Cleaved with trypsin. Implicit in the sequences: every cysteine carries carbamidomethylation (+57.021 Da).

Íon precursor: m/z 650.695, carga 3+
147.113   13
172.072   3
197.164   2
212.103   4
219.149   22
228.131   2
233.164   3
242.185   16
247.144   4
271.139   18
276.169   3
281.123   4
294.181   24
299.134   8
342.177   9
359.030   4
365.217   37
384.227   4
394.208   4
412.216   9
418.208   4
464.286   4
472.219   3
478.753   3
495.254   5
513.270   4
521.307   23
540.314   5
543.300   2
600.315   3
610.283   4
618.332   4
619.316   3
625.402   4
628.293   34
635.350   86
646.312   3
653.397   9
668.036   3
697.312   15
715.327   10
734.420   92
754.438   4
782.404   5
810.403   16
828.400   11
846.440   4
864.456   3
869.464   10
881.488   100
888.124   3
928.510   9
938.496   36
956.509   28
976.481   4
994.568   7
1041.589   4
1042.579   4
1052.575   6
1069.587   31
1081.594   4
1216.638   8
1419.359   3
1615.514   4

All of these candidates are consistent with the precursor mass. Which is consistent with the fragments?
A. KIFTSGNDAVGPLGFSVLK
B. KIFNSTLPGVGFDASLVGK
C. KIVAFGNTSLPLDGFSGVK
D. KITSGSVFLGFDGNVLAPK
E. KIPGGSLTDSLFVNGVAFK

Candidate E, KIPGGSLTDSLFVNGVAFK.

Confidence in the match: near certain
What each peak is:
mz,ion
881.49,y8
734.42,y7
635.35,y6
365.22,y3
938.50,b10-H2O
1069.59,b11
956.51,b10
294.18,y2
521.31,y5
219.15,internal FV-CO
271.14,internal VNG
242.19,b2
147.11,y1
869.46,b9
928.51,a10
653.40,b7
412.22,internal PGGSL
342.18,internal NGVA
1216.64,b12
299.13,internal PGGS
994.57,y9
540.31,b6
464.29,y4
1041.59,a11
247.14,internal FV
1081.59,y10
418.21,internal FVNG
754.44,b8
212.10,internal PGG
618.33,y6-NH3
625.40,a7
846.44,y17-NH3 2+
478.75,b10 2+
600.32,b12-NH3 2+
864.46,y8-NH3
276.17,y2-H2O
172.07,internal NG